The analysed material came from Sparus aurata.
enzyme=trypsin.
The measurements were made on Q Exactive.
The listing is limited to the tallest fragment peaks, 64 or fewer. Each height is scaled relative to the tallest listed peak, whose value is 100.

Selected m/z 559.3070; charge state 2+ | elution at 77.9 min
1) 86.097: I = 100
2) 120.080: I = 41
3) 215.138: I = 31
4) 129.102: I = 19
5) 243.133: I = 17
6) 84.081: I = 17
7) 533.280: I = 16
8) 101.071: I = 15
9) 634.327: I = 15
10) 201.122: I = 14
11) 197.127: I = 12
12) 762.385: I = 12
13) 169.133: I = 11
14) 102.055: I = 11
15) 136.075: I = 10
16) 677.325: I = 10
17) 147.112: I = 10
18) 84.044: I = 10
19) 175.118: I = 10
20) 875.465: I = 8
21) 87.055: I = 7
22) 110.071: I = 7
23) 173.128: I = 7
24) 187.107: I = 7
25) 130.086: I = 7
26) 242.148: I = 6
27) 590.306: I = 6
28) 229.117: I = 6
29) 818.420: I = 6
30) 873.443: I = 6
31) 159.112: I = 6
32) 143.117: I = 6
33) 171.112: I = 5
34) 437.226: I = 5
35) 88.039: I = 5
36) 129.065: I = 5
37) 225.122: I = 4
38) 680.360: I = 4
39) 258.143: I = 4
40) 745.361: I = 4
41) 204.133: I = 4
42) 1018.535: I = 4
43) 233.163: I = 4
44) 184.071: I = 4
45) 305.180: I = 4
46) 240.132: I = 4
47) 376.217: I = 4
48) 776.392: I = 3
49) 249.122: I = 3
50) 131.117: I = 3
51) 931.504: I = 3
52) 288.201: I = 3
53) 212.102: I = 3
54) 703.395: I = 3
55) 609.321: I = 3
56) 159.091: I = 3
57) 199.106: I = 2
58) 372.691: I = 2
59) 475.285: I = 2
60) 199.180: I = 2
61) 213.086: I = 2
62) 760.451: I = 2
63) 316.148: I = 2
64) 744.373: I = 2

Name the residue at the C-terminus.
It is lysine (K).

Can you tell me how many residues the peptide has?
Residue count: 11.

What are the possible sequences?
VSLDIDVATGK 99%

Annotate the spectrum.
147.112	y1
204.133	y2
305.180	y3
376.217	y4
475.285	y5
590.306	y6
703.395	y7
818.420	y8
931.504	y9
1018.535	y10
187.107	b2
129.102	y1-H2O
130.086	y1-NH3
159.112	a2
316.148	SLD internal
84.081	imm K-NH3
86.097	imm L/I
88.039	imm D

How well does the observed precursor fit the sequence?
The computed m/z is 559.3086; the error is therefore -2.9 ppm.

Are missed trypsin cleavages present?
No site was missed.

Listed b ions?
b2.

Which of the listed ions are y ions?
y1, y2, y3, y4, y5, y6, y7, y8, y9 and y10.